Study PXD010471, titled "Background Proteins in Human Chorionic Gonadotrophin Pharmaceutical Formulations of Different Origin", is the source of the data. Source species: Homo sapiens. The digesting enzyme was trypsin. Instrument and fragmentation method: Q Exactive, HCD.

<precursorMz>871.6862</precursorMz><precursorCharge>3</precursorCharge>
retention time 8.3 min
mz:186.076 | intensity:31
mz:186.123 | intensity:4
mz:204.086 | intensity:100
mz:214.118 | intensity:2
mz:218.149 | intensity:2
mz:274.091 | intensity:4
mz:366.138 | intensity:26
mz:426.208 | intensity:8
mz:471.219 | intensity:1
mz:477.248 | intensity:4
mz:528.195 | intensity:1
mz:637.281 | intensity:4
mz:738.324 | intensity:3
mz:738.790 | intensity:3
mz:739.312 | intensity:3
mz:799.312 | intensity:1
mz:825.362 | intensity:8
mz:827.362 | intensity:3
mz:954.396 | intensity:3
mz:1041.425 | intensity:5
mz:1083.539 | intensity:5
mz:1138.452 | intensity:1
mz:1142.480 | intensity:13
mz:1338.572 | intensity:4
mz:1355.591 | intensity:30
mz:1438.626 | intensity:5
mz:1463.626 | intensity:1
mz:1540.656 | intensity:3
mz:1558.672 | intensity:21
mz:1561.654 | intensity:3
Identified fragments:
218.149,y2
477.248,y4
637.281,y5
738.324,y6
825.362,y7
954.396,y8
1041.425,y9
1142.480,y10
214.118,b2
1138.452,b10
186.123,a2
186.076,ox HexNAc-H2O
204.086,ox HexNAc
366.138,ox HexHexNAc
528.195,ox Hex2HexNAc
1355.591,Y0
1558.672,Y1
Putative peptide: N(+1257.45)VTSESTC(+57.02)C(+57.02)VAK [0.90]
Formula: C100H169N19O57S2
Precursor mass error: +0.6 ppm
Intensity explained: 85%
Bond coverage: 8 of 11
Order not shown by the fragments: N1-V2, C9-V10, A11-K12